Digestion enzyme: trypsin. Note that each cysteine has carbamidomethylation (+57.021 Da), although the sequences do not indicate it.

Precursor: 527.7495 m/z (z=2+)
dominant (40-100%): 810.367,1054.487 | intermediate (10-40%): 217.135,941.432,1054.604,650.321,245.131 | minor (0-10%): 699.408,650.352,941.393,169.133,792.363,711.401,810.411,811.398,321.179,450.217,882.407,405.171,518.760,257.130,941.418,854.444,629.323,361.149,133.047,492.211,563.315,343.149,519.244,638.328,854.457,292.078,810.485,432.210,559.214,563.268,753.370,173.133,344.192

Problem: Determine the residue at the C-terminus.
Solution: The residue is lysine (K).

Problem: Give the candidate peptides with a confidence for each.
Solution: LMCSLESSK (98%)

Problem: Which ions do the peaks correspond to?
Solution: y7 (810.367), parent (1054.487), a2 (217.135), b2 (245.131), y7-H2O (792.363), y3 (321.179), y4 (450.217), y8 (941.418), parent-NH3^2 (519.244), internal MC (292.078), y4-H2O (432.210)

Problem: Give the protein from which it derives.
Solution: Vacuolar protein sorting-associated protein VTA1 (D915_008462, A0A4E0RIK4), residues 59 to 67.

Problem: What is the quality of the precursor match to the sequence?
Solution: Computed m/z 527.7490, giving +0.9 ppm error.